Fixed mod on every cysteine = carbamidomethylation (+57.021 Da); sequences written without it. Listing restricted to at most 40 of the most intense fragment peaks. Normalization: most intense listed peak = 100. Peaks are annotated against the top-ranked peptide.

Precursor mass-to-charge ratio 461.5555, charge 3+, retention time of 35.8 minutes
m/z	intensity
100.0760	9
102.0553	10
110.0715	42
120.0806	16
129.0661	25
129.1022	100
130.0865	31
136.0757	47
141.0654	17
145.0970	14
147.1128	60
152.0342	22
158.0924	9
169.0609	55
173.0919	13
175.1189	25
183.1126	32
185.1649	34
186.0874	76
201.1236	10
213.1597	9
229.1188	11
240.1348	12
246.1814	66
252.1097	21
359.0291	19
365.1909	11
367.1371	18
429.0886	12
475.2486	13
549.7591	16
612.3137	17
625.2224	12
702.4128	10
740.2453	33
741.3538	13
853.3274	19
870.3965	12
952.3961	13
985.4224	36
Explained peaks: y1 (147.1128) | y2 (246.1814) | y4 (475.2486) | y5 (612.3137) | y6 (741.3538) | y7 (870.3965) | y8 (985.4224) | y9++ (549.7591) | b2 (186.0874) | y1-H2O (129.1022) | y1-NH3 (130.0865) | b2-NH3 (169.0609) | a2 (158.0924) | int. VL-CO (185.1649) | int. LD-CO (201.1236) | int. VL (213.1597) | int. LD (229.1188) | int. HN (252.1097) | int. HND (367.1371) | Imm-E (102.0553) | Imm-H (110.0715)
Hits:
1) GQVLDEEHNDVK - 99%
Modified residues: none
Theoretical neutral mass: 1381.6474 Da
Precursor error: -2.0 ppm
Precursor neutral mass: 1381.645 Da
Order taken from the database: G1-Q2, N9-D10

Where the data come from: The origin of the sample is Dreissena rostriformis bugensis. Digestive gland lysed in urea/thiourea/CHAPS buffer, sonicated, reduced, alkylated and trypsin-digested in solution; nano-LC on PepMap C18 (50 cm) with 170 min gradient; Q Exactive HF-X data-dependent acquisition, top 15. Recorded for this sample: material: digestive gland. Cleavage enzyme: trypsin. Instrument | Q Exactive HF-X.